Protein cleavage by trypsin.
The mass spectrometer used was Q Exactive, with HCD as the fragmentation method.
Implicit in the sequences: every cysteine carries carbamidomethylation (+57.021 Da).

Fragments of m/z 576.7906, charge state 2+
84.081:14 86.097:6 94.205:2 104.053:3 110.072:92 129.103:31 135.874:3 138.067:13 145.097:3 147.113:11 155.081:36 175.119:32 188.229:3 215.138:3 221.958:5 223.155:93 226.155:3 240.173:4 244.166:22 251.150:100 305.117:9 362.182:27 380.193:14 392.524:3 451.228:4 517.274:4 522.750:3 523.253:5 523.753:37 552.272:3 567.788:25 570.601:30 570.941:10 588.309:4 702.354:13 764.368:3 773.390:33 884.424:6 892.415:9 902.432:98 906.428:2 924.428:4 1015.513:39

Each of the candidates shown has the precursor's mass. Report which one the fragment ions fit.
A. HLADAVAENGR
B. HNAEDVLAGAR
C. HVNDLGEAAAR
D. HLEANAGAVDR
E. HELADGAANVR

Option: D; peptide: HLEANAGAVDR.

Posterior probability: 0.99
Interpreted peaks: 86.097 (immonium L/I) | 110.072 (immonium H) | 175.119 (y1) | 223.155 (a2) | 251.150 (b2) | 362.182 (b3-H2O) | 380.193 (b3) | 451.228 (b4) | 517.274 (y5) | 567.788 (prec-H2O++) | 588.309 (y6) | 702.354 (y7) | 764.368 (b8) | 773.390 (y8) | 884.424 (y9-H2O) | 902.432 (y9) | 1015.513 (y10)